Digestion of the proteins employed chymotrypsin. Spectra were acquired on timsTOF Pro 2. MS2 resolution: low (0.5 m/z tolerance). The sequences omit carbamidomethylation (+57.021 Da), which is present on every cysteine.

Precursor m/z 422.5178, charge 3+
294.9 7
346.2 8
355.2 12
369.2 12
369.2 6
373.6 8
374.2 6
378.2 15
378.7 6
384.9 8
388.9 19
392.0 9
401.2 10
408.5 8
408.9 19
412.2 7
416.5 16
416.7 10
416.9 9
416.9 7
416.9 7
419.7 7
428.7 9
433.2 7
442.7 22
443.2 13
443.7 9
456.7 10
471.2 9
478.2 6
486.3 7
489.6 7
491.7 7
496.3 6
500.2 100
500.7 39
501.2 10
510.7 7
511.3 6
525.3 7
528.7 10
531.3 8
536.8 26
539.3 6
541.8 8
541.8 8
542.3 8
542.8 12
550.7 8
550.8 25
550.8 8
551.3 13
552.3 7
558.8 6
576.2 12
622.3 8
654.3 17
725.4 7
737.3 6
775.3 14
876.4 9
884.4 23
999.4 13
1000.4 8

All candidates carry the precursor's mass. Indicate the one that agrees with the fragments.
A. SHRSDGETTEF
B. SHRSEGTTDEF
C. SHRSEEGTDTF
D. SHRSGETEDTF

Which one? D, SHRSGETEDTF. b and y ions that find a matching peak: 4 for A, 7 for B, 6 for C and 9 for D.

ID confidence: high, 99%
Annotation:
500.2	b9(2+)
550.8	b10(2+)
884.4	b8
442.7	b8(2+)
654.3	b6
416.5	precursor-H2O(3+)
378.2	b7(2+)
999.4	b9
369.2	b7-H2O(2+)
1000.4	b9 M+1
541.8	b10-H2O(2+)
525.3	b5
511.3	y4
737.3	b7-H2O